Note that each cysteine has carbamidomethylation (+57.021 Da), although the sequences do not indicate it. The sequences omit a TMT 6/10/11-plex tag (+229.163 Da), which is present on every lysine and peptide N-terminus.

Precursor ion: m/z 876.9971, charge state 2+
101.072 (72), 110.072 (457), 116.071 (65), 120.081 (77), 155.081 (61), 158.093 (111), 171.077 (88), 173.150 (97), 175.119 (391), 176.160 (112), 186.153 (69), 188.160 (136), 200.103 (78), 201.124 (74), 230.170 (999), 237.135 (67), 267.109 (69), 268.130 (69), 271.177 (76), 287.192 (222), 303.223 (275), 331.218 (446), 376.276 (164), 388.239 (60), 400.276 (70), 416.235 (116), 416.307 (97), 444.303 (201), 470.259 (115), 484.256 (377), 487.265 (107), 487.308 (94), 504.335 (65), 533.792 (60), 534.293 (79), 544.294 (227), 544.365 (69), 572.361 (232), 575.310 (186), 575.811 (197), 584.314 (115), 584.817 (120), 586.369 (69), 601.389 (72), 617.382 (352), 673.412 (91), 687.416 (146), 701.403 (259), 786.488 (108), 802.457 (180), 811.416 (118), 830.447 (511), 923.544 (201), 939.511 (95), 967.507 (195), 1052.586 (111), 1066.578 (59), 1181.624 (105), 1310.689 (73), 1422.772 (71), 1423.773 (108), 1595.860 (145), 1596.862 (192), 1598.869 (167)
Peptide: TLQEEHVTVAQLR
Posterior probability: 99%
Mods: only the fixed ones
Chemical formula: C73[13C]4H130N21[15N]O24
Mass error: +3.6 ppm
Matched intensity: 70%
Source protein: Plectin (Plec, Q9QXS1)
Residues: 1740-1752
Species: Mus musculus
Neutral mass: 1751.980 Da
Order taken from the database: V9-L12
Peak assignments:
175.119,y1
586.369,y5
687.416,y6
786.488,y7
923.544,y8
1052.586,y9
1181.624,y10
1422.772,y12
331.218,b1
444.303,b2
572.361,b3
701.403,b4
830.447,b5
967.507,b6
484.256,b6²⁺
1066.578,b7
533.792,b7²⁺
584.314,b8²⁺
158.093,y1-NH3
271.177,y2-NH3
575.310,b8-H2O²⁺
303.223,a1
416.307,a2
544.365,a3
673.412,a4
802.457,a5
939.511,a6
200.103,AQ internal
201.124,VT internal
237.135,HV internal
267.109,EH internal
101.072,Imm-Q
110.072,Imm-H
230.170,tag ion
534.293,b7²⁺ 13C
575.811,b8-H2O²⁺ 13C
584.817,b8²⁺ 13C
1423.773,y12 13C

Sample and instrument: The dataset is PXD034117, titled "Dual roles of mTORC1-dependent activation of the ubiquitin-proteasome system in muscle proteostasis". Sample source (organism): Mus musculus. Experimental condition: material: skeletal muscle. The enzyme used for digestion was trypsin. Note that the instrument was Q Exactive HF.